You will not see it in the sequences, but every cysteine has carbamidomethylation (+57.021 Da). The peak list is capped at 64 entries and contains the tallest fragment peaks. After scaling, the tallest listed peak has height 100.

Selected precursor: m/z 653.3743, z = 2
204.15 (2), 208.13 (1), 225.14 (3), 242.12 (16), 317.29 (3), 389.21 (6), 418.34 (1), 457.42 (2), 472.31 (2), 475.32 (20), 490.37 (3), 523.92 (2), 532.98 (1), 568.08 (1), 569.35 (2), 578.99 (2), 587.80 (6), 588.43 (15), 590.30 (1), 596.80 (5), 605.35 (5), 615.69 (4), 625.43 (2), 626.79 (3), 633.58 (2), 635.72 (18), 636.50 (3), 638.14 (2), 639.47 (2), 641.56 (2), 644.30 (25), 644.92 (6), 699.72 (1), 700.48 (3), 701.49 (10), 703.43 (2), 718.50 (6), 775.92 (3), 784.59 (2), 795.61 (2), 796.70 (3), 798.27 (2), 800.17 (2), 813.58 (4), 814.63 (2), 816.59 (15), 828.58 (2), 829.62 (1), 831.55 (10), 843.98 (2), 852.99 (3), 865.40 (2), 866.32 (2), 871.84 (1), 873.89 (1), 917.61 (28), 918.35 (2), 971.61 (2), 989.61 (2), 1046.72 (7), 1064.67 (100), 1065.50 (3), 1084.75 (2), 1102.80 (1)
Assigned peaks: none made
Possible identities: none found
Precursor neutral mass: 1304.734 Da

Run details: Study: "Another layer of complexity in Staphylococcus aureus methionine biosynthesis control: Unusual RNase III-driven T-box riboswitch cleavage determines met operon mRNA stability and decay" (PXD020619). organism=Staphylococcus aureus subsp. aureus str. Newman. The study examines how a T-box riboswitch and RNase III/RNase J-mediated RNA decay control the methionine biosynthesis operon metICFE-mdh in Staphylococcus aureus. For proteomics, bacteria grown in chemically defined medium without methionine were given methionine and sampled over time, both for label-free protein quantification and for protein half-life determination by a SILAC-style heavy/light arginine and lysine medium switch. Proteins were proteolysed with trypsin. Fragmentation technique: CID. Fragment tolerance: 0.5 m/z.